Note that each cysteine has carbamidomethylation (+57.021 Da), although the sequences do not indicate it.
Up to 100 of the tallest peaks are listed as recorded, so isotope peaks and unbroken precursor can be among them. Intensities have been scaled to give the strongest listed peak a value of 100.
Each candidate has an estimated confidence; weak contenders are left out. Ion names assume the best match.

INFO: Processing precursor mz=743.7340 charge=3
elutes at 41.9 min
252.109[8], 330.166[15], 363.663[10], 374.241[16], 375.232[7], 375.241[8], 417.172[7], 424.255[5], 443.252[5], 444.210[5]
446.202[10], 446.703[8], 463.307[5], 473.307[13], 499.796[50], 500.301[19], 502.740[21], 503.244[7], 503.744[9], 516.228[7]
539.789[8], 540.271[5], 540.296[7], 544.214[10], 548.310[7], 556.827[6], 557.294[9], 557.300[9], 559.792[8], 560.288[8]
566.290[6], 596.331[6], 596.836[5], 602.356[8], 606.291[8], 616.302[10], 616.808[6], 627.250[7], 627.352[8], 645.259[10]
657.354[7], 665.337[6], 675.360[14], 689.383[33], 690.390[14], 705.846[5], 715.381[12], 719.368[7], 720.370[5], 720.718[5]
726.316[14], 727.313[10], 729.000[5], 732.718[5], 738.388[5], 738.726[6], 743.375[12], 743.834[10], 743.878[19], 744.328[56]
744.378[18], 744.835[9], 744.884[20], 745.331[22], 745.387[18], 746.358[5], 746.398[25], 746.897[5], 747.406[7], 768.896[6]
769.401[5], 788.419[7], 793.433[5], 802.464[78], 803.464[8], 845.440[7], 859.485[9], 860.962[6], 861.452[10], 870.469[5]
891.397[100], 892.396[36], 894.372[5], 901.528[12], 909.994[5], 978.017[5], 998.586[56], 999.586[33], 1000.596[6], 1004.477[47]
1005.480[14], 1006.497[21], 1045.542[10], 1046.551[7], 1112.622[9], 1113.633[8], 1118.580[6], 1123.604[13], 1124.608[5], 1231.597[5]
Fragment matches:
252.109,b2
330.166,internal ETV
363.663,b6-H2O++
374.241,y3
375.241,y3 13C
424.255,internal LNPV
444.210,internal SEVQ
446.202,b7++
446.703,b7++ 13C
473.307,y4
499.796,y9++
500.301,y9++ 13C
502.740,b8++
503.244,b8++ 13C
544.214,b4
548.310,y10-NH3++
556.827,y10++
602.356,y5
616.302,b10++
616.808,b10++ 13C
627.250,b5-H2O
645.259,b5
689.383,y6
690.390,y6 13C
705.846,b12-NH3++
726.316,b6-H2O
802.464,y7
803.464,y7 13C
891.397,b7
892.396,b7 13C
901.528,y8
998.586,y9
999.586,y9 13C
1000.596,y9 13C2
1004.477,b8
1005.480,b8 13C
1112.622,y10
1113.633,y10 13C
1231.597,b10
ID: NHYETVFILNPVLSEVQVK - secure
Molecular formula: C103H161N25O30; Error: -1.8 ppm; Bond coverage: 13 of 18; From protein: Small ribosomal subunit protein bS6 (rpsF, A0A444VSC3); Stretches of unproven order: N1-H2, Y3-E4, V6-F7, Q17-K19

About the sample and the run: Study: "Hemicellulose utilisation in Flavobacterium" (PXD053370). Derived from Flavobacterium sp. F52. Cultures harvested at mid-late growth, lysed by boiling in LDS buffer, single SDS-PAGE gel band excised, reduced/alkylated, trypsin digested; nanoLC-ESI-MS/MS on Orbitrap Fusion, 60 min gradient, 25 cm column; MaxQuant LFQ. Experimental condition: strain: DSM2064 (UW101); material: whole cells; medium: minimal A medium with xyloglucan. Proteolytic enzyme: trypsin. Spectrometer: Orbitrap Fusion.